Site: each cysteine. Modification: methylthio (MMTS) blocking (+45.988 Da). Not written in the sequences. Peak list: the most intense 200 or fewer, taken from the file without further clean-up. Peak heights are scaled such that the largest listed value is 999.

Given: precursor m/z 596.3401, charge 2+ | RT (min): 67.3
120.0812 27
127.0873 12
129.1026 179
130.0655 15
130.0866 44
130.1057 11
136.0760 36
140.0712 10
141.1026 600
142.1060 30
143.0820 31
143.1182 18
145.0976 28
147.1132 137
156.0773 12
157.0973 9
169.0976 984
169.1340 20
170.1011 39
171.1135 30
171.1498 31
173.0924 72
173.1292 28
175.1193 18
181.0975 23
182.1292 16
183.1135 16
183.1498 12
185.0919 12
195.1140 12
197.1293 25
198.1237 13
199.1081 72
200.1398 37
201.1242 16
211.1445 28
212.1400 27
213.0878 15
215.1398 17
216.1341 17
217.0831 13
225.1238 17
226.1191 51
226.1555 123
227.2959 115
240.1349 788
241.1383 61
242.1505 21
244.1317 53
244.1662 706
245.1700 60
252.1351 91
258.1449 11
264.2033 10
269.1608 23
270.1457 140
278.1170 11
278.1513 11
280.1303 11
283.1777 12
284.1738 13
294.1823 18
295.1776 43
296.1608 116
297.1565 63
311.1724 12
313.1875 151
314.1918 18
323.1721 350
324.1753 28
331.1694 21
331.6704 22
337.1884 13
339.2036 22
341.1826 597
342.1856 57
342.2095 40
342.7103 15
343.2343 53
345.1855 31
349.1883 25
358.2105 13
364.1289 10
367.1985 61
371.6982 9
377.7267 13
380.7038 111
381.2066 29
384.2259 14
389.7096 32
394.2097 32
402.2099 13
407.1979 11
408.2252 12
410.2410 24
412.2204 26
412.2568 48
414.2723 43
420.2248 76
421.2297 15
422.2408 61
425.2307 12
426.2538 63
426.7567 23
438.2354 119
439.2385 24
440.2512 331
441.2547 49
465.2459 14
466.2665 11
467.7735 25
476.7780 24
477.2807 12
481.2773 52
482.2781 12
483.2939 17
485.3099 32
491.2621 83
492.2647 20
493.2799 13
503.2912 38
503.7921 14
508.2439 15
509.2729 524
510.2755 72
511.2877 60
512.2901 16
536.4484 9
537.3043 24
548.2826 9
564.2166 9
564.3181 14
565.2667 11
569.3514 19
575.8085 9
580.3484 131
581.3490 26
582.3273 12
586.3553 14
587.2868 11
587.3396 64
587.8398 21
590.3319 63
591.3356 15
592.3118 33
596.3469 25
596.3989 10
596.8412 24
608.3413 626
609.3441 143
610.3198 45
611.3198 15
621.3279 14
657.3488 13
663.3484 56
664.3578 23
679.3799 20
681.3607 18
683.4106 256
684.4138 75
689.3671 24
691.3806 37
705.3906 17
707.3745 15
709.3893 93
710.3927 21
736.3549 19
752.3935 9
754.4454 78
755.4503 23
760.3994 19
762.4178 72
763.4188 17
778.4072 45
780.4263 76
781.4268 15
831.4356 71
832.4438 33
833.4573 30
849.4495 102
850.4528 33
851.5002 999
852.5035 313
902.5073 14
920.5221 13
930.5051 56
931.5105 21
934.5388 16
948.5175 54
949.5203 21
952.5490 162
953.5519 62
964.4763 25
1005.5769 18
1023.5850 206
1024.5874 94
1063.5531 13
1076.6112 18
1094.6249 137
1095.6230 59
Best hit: PAATPAPTAAVPK
Estimated confidence: 99%
Not ruled out: none close
Mods: none; Backbone bonds with an ion: 12 of 12; Termini: one end was not made by the enzyme; Order not shown by the fragments: none
Annotation:
y1-H2O: 129.1026
y1-NH3: 130.0866
y1-H2O isotope: 130.1057
a2: 141.1026
a2 isotope: 142.1060
internal AA: 143.0820
internal AV-CO: 143.1182
internal AT-CO: 145.0976
y1: 147.1132
b2: 169.0976
internal VP-CO: 169.1340
b2 isotope: 170.1011
internal AV: 171.1135
internal AT: 173.0924
internal TP-H2O: 181.0975
internal VP: 197.1293
internal TP: 199.1081
a3: 212.1400
internal AAT-H2O: 226.1191
y2-H2O: 226.1555
b3: 240.1349
b3 isotope: 241.1383
internal AAV: 242.1505
internal AAT: 244.1317
y2: 244.1662
y2 isotope: 245.1700
internal ATP-H2O: 252.1351
internal ATP: 270.1457
a4: 313.1875
a4 isotope: 314.1918
b4-H2O: 323.1721
b4-H2O isotope: 324.1753
internal AAVP: 339.2036
b4: 341.1826
b4 isotope: 342.1856
y7 2+: 342.2095
y7 2+ isotope: 342.7103
y3: 343.2343
internal TPAP: 367.1985
y8 2+: 377.7267
a5: 410.2410
y4: 414.2723
b5-H2O: 420.2248
b5-H2O isotope: 421.2297
y9 2+: 426.2538
y9 2+ isotope: 426.7567
b5: 438.2354
b5 isotope: 439.2385
internal PTAAV: 440.2512
internal PTAAV isotope: 441.2547
y10-H2O 2+: 467.7735
y10 2+: 476.7780
y10 2+ isotope: 477.2807
a6: 481.2773
a6 isotope: 482.2781
y5: 485.3099
b6-H2O: 491.2621
b6-H2O isotope: 492.2647
y11-H2O 2+: 503.2912
y11-H2O 2+ isotope: 503.7921
b6: 509.2729
b6 isotope: 510.2755
internal PTAAVP: 537.3043
y6: 586.3553
p-H2O 2+: 587.3396
p-H2O 2+ isotope: 587.8398
a8: 679.3799
y7: 683.4106
y7 isotope: 684.4138
b8-H2O: 689.3671
b8: 707.3745
y8: 754.4454
y8 isotope: 755.4503
b9-H2O: 760.3994
b9: 778.4072
b10-H2O: 831.4356
b10-H2O isotope: 832.4438
b10: 849.4495
b10 isotope: 850.4528
y9: 851.5002
y9 isotope: 852.5035
a11: 920.5221
b11-H2O: 930.5051
b11-H2O isotope: 931.5105
y10-H2O: 934.5388
b11: 948.5175
b11 isotope: 949.5203
y10: 952.5490
y10 isotope: 953.5519
y11-H2O: 1005.5769
y11: 1023.5850
y11 isotope: 1024.5874
y12-H2O: 1076.6112
y12: 1094.6249
y12 isotope: 1095.6230

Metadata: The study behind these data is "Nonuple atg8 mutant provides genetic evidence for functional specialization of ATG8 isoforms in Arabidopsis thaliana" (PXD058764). The sample originates from Arabidopsis thaliana. The sample: strain: Col-0; material: seedlings, 7-day-old; extract: streptavidin pull-down of biotinylated proteins, on-bead trypsin digest. Protease used: trypsin. Fragment spectra were generated by HCD and measured on Orbitrap Exploris 480.